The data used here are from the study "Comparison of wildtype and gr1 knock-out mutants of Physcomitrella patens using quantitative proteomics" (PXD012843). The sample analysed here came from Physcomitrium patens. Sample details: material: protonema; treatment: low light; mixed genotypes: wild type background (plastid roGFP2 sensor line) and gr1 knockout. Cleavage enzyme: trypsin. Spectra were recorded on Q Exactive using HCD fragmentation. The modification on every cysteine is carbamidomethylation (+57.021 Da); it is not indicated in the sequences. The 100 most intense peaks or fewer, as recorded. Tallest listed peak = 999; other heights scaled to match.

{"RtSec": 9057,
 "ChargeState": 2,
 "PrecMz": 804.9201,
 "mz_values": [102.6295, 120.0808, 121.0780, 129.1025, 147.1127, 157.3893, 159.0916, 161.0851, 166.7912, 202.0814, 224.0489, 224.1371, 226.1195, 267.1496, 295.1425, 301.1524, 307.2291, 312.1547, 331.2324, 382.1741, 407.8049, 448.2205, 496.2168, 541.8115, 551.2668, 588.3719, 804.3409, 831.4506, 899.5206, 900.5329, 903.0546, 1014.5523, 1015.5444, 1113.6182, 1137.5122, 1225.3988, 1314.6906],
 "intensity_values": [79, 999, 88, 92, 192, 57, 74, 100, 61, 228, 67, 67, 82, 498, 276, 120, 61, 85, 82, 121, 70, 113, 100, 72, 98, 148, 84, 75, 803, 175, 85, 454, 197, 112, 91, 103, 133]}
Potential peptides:
* FFSNVDPVDSGIALK, probability 99%
Chemical formula: C74H113N17O23
Theoretical neutral mass: 1607.8195 Da
Mass error: +3.8 ppm
Matched intensity: 72%
Backbone bonds with an ion: 8 of 14
From protein: Glucose-6-phosphate isomerase (LOC112293715, A0A7I4B9Z0)
Residues: 280-294
Protein's organism: Physcomitrium patens
Order not fixed by the main ion series: P7-D9, S10-I12, A13-L14
Marked peaks: 147.1127 [y1]; 331.2324 [y3]; 588.3719 [y6]; 899.5206 [y9]; 1014.5523 [y10]; 1113.6182 [y11]; 1314.6906 [y13]; 295.1425 [b2]; 382.1741 [b3]; 496.2168 [b4]; 129.1025 [y1-H2O]; 267.1496 [a2]; 202.0814 [internal SN]; 301.1524 [internal SNV]; 312.1547 [internal VDP]; 448.2205 [internal FSNV]; 120.0808 [Imm-F]